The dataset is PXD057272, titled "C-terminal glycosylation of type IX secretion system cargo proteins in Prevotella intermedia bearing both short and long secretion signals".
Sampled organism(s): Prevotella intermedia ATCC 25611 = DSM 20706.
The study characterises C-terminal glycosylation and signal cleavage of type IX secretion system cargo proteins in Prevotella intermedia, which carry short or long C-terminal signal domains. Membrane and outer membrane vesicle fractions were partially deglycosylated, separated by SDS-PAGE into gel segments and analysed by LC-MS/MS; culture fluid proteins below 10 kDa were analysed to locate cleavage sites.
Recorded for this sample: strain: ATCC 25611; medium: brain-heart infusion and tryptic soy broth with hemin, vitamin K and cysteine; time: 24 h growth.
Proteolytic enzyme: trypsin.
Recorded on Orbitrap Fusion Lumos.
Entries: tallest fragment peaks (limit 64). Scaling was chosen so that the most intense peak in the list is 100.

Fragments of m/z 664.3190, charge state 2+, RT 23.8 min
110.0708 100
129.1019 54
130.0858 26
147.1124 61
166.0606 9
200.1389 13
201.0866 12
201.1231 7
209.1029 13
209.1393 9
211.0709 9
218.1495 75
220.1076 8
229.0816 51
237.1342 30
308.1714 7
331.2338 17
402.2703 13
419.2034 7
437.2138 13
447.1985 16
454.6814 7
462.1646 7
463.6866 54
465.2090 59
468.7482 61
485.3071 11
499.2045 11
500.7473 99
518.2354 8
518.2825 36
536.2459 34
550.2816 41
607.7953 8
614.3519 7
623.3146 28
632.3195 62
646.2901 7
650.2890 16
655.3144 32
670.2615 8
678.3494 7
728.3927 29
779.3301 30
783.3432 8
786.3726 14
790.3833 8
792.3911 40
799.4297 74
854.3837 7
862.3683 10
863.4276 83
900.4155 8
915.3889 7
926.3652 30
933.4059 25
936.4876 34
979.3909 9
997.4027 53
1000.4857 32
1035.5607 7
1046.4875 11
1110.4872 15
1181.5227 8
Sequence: (+42.01)-ADVHANEM(+15.99)ALAK
Estimated probability: 0.80
Other candidates: other, probability 0.20
Neutral mass: 1326.623 Da
What each peak is:
mz,ion
110.0708,imm. H
129.1019,y1-H2O
130.0858,y1-NH3
147.1124,y1
200.1389,y2-H2O
201.0866,a2
201.1231,y2-NH3
209.1029,internal HA
209.1393,internal VH-CO
211.0709,b2-H2O
218.1495,y2
229.0816,b2
237.1342,internal VH
308.1714,internal VHA
331.2338,y3
402.2703,y4
437.2138,a4
447.1985,b4-H2O
454.6814,b8-H2O++
462.1646,internal ANEM(+15.99)
463.6866,b8++
465.2090,b4
468.7482,y9-CH4SO++
485.3071,y5-CH4SO
499.2045,b9++
500.7473,y9++
518.2354,b5-H2O
518.2825,y10-CH4SO++
536.2459,b5
550.2816,y10++
607.7953,y11++
614.3519,y6-CH4SO
632.3195,p-CH4SO++
650.2890,b6
655.3144,p-H2O++
678.3494,y6
728.3927,y7-CH4SO
779.3301,b7
792.3911,y7
799.4297,y8-CH4SO
862.3683,b8-CH4SO
863.4276,y8
926.3652,b8
933.4059,b9-CH4SO
936.4876,y9-CH4SO
979.3909,b9-H2O
997.4027,b9
1000.4857,y9
1035.5607,y10-CH4SO
1046.4875,b10-CH4SO
1110.4872,b10
1181.5227,b11